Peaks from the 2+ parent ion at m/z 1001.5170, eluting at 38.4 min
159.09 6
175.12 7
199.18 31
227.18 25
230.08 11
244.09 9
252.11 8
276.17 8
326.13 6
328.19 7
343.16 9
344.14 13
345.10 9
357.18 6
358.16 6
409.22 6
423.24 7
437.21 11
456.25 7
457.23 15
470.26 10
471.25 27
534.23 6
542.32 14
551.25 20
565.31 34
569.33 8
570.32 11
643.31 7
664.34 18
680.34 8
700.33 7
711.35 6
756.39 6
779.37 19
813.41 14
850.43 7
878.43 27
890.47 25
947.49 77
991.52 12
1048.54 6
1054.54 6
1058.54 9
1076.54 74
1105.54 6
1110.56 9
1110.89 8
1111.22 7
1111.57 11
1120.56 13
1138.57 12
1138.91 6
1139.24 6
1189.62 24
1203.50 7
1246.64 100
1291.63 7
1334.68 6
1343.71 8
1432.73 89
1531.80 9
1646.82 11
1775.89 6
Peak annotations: 175.12 is y1 +R | 276.17 is y2 +T | 423.24 is y3 +F | 565.31 is y5 +AA | 680.34 is y6 +D | 890.47 is y8 +PI | 947.49 is y9 +G | 1076.54 is y10 +E | 1189.62 is y11 +I | 1246.64 is y12 +G | 1432.73 is y13 +W | 1531.80 is y14 +V | 1646.82 is y15 +D | 227.18 is b2 +LI | 471.25 is b4 +Q(deam)D | 570.32 is b5 +V | 756.39 is b6 +W | 813.41 is b7 +G | 1058.54 is y10-H2O | 199.18 is a2 | 542.32 is a5 | 344.14 is Q(deam)DV internal | 358.16 is IQ(deam)D internal | 457.23 is IQ(deam)DV internal | 159.09 is W immonium
Suggested sequence: LIQ(deam)DVWGIEGPIDAAFTR [high]
Elemental formula: C92H140N22O28 | Error: -0.6 ppm | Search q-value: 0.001 | Protein: Vitronectin (Vtn, P29788) | Location: 194-211 | Organism: Mus musculus

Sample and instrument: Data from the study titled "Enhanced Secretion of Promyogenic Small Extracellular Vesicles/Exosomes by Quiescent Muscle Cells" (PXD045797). Sample origin: Mus musculus. Sample details: strain: C2C12A2 myoblast subclone; material: small extracellular vesicles (exosomes) from culture supernatant; extract: ultracentrifugation exosome pellet, SDS-PAGE in-gel trypsin digest. Digestion protease: trypsin. Setup: Orbitrap Exploris 240, HCD.